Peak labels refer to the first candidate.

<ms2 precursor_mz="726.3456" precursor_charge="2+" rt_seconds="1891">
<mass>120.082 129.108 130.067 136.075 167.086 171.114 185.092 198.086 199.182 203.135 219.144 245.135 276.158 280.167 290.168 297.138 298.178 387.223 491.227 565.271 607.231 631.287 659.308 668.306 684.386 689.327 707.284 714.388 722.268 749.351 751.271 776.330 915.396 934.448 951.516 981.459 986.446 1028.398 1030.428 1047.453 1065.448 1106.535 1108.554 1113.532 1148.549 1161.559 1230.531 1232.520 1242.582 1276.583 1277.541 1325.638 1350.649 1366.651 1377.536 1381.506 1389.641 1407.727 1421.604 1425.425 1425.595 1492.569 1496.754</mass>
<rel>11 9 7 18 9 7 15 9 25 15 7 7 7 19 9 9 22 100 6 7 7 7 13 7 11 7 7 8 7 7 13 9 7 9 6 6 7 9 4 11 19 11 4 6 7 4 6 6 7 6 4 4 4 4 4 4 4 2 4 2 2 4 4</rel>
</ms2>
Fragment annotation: y4 = 387.223, b10 = 1065.448, y2 = 203.135, b7-NH3 = 751.271, immonium F = 120.082, y7 = 684.386, b10-H2O = 1047.453, y3 = 290.168, b12-NH3 = 1232.520
Leading candidate: FSNGC[Carbamidomethyl]TTPTVPSLA (confidence 90%)
Mods: carbamidomethylation on C5 | Elemental formula: C62H98N16O22S | Precursor error: +0.3 ppm | Bond coverage: 4 of 13 | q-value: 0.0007 | Protein: Dimeric phloem specific lectin PP2 (E5676_scaffold302G00020, A0A5D3CK31) | Position in protein: 220-233 | Organism: Cucumis melo | Observed mass: 1450.677 Da

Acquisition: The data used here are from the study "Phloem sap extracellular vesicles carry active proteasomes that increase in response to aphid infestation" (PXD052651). This one is from Cucumis melo var. momordica. The sample: material: phloem sap extracellular vesicles. The proteins underwent trypsin digestion. Recorded on TripleTOF 5600.